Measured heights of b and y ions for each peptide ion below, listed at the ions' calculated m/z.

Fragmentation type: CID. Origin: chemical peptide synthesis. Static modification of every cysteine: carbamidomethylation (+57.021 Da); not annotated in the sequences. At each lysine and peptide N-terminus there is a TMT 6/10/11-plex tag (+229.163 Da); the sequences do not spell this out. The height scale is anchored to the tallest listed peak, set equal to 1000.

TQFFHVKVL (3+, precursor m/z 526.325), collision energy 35
#1 588.428 : 1000 (y3)
#2 445.740 : 900 (b5^2+)
#3 753.413 : 650 (b4)
#4 687.497 : 600 (y4)
#5 606.345 : 350 (b3)
#6 495.274 : 300 (b6^2+)
#7 412.781 : 150 (y5^2+)
#8 824.556 : 150 (y5)
#9 459.276 : 100 (b2)
#10 486.316 : 50 (y6^2+)
#11 673.903 : 50 (b7^2+)
#12 890.472 : 50 (b5)

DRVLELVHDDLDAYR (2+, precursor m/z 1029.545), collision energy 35
#1 857.450 : 1000 (y14^2+)
#2 1306.732 : 880 (b9)
#3 752.357 : 850 (y6)
#4 637.330 : 670 (y5)
#5 1421.759 : 640 (b10)
#6 409.219 : 600 (y3)
#7 1649.870 : 450 (b12)
#8 842.493 : 320 (b5)
#9 825.438 : 280 (b12^2+)
#10 1216.596 : 280 (y10)
#11 942.489 : 150 (b14^2+)
#12 1004.443 : 140 (y8)
#13 1054.646 : 110 (b7)
#14 867.384 : 100 (y7)
#15 955.577 : 100 (b6)
#16 653.869 : 90 (b9^2+)
#17 711.383 : 90 (b10^2+)
#18 1557.791 : 90 (y13)
#19 713.451 : 80 (b4)
#20 1191.705 : 80 (b8)
#21 860.957 : 70 (b13^2+)
#22 1103.512 : 70 (y9)
#23 1883.970 : 70 (b14)
#24 501.298 : 50 (b2)
#25 1458.722 : 50 (y12)
#26 345.197 : 40 (b1)
#27 596.356 : 40 (b8^2+)
#28 767.925 : 40 (b11^2+)
#29 524.246 : 30 (y4)
#30 600.367 : 30 (b3)
#31 1345.638 : 30 (y11)
#32 1534.843 : 20 (b11)
#33 1720.907 : 20 (b13)
#34 338.182 : 10 (y2)

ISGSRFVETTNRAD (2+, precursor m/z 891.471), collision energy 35
#1 824.952 : 1000 (b13^2+)
#2 789.433 : 704 (b12^2+)
#3 1105.620 : 370 (b8)
#4 677.321 : 333 (y6)
#5 730.441 : 111 (b5)
#6 711.383 : 74 (b11^2+)
#7 720.347 : 74 (y13^2+)
#8 1052.501 : 74 (y9)
#9 343.254 : 37 (b1)
#10 430.286 : 37 (b2)
#11 576.274 : 37 (y5)
#12 806.364 : 37 (y7)
#13 976.578 : 37 (b7)

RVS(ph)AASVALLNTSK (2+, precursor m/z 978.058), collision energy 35
#1 790.424 : 1000 (b13^2+)
#2 904.567 : 790 (y6)
#3 678.398 : 780 (y4)
#4 1303.778 : 780 (y11)
#5 376.276 : 750 (y1)
#6 791.482 : 640 (y5)
#7 1161.704 : 550 (y9)
#8 1232.741 : 440 (y10)
#9 1074.672 : 370 (y8)
#10 794.412 : 350 (b5)
#11 1051.550 : 330 (b8)
#12 386.271 : 280 (b1)
#13 881.444 : 280 (b6)
#14 1164.634 : 270 (b9)
#15 581.356 : 260 (y9^2+)
#16 564.355 : 250 (y3)
#17 463.308 : 240 (y2)
#18 1277.718 : 240 (b10)
#19 696.384 : 230 (b11^2+)
#20 485.340 : 190 (b2)
#21 1470.777 : 170 (y12)
#22 723.375 : 150 (b4)
#23 735.892 : 150 (y12^2+)
#24 1391.761 : 140 (b11)
#25 1579.841 : 130 (b13)
#26 1569.845 : 100 (y13)
#27 490.760 : 80 (b7^2+)
#28 616.874 : 80 (y10^2+)
#29 980.513 : 50 (b7)
#30 488.305 : 40 (y7^2+)
#31 785.426 : 40 (y13^2+)
#32 1492.809 : 40 (b12)
#33 526.279 : 20 (b8^2+)
#34 639.363 : 20 (b10^2+)
#35 652.338 : 20 (b3)

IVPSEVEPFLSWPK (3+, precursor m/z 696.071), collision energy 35
#1 473.328 : 1000 (y2)
#2 983.561 : 170 (b7)
#3 659.408 : 130 (y3)
#4 552.326 : 120 (y7^2+)
#5 746.440 : 90 (y4)
#6 854.518 : 30 (b6)
#7 376.276 : 20 (y1)
#8 442.323 : 20 (b2)
#9 616.847 : 20 (y8^2+)
#10 755.450 : 20 (b5)
#11 330.208 : 10 (y3^2+)
#12 666.382 : 10 (y9^2+)
#13 1227.682 : 10 (b9)

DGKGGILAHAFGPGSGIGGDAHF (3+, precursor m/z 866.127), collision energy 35
#1 1112.100 : 1000 (b20^2+)
#2 654.395 : 720 (b9^2+)
#3 1147.618 : 630 (b21^2+)
#4 763.448 : 530 (b11^2+)
#5 689.914 : 450 (b10^2+)
#6 791.959 : 370 (b12^2+)
#7 585.866 : 320 (b8^2+)
#8 1071.485 : 280 (y12)
#9 1218.554 : 280 (y13)
#10 997.565 : 260 (b17^2+)
#11 1014.464 : 250 (y11)
#12 550.347 : 200 (b7^2+)
#13 1126.592 : 200 (y22^2+)
#14 1170.725 : 180 (b8)
#15 1289.591 : 140 (y14)
#16 603.252 : 130 (y6)
#17 941.023 : 130 (b16^2+)
#18 1054.586 : 120 (b19^2+)
#19 345.197 : 110 (b1)
#20 749.347 : 110 (y16^2+)
#21 493.805 : 90 (b6^2+)
#22 773.358 : 90 (y8)
#23 1099.688 : 90 (b7)
#24 374.182 : 80 (y3)
#25 713.829 : 80 (y15^2+)
#26 805.889 : 70 (y17^2+)
#27 986.604 : 70 (b6)
#28 1026.076 : 70 (b18^2+)
#29 759.477 : 60 (b3)
#30 816.498 : 60 (b4)
#31 1426.650 : 60 (y15)
#32 303.145 : 50 (y2)
#33 912.512 : 50 (b15^2+)
#34 917.411 : 50 (y10)
#35 536.246 : 40 (y12^2+)
#36 716.336 : 40 (y7)
#37 1307.784 : 40 (b9)
#38 437.263 : 30 (b5^2+)
#39 546.231 : 30 (y5)
#40 645.299 : 30 (y14^2+)
#41 840.485 : 30 (b13^2+)
#42 1378.821 : 30 (b10)
#43 1525.889 : 30 (b11)
#44 868.996 : 20 (b14^2+)
#45 873.519 : 20 (b5)
#46 919.453 : 20 (y20^2+)
#47 1497.687 : 20 (y16)
#48 1582.911 : 20 (b12)
#49 489.209 : 10 (y4)
#50 609.781 : 10 (y13^2+)
#51 890.942 : 10 (y19^2+)

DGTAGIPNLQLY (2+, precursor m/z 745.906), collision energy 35
#1 631.325 : 1000 (b5)
#2 1196.647 : 205 (b10)
#3 574.303 : 180 (b4)
#4 1068.589 : 128 (b9)
#5 295.165 : 77 (y2)
#6 503.266 : 77 (b3)
#7 917.509 : 77 (y8)
#8 423.224 : 51 (y3)
#9 1146.615 : 51 (y11)
#10 402.219 : 26 (b2)
#11 955.505 : 26 (b8)
#12 988.546 : 26 (y9)

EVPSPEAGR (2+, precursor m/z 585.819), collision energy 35
#1 713.358 : 1000 (y7)
#2 458.281 : 660 (b2)
#3 359.213 : 640 (b1)
#4 868.461 : 510 (b6)
#5 303.178 : 450 (y3)
#6 812.426 : 380 (y8)
#7 642.366 : 290 (b4)
#8 996.520 : 110 (b8)
#9 939.498 : 100 (b7)
#10 529.273 : 90 (y5)
#11 175.119 : 50 (y1)
#12 555.334 : 50 (b3)
#13 616.305 : 40 (y6)
#14 232.140 : 10 (y2)
#15 357.182 : 10 (y7^2+)
#16 432.220 : 10 (y4)
#17 739.419 : 10 (b5)

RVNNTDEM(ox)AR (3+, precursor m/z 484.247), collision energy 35
#1 465.254 : 1000 (b6^2+)
#2 529.775 : 300 (b7^2+)
#3 522.234 : 200 (y4)
#4 603.293 : 200 (b8^2+)
#5 637.261 : 100 (y5)
#6 638.811 : 100 (b9^2+)

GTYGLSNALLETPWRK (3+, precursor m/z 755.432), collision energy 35
#1 458.782 : 1000 (y5^2+)
#2 721.408 : 720 (b5)
#3 1045.599 : 640 (y6)
#4 993.520 : 360 (b8)
#5 376.276 : 320 (y1)
#6 1348.731 : 320 (b11)
#7 939.028 : 300 (y14^2+)
#8 608.324 : 280 (b4)
#9 815.509 : 280 (y4)
#10 857.496 : 280 (y13^2+)
#11 1106.604 : 240 (b9)
#12 916.557 : 220 (y5)
#13 945.010 : 220 (b15^2+)
#14 671.906 : 180 (y9^2+)
#15 772.443 : 180 (y11^2+)
#16 989.552 : 180 (y15^2+)
#17 1158.683 : 180 (y7)
#18 551.303 : 160 (b3)
#19 728.927 : 160 (y10^2+)
#20 922.483 : 160 (b7)
#21 718.456 : 140 (y3)
#22 828.985 : 140 (y12^2+)
#23 408.258 : 120 (y4^2+)
#24 523.303 : 120 (y6^2+)
#25 808.440 : 120 (b6)
#26 636.387 : 100 (y8^2+)
#27 1219.688 : 100 (b10)
#28 388.239 : 80 (b2)
#29 579.845 : 80 (y7^2+)
#30 1271.767 : 60 (y8)
#31 287.192 : 40 (b1)
#32 359.732 : 40 (y3^2+)
#33 532.377 : 40 (y2)
#34 1449.779 : 40 (b12)
#35 1342.804 : 20 (y9)
#36 1543.879 : 20 (y11)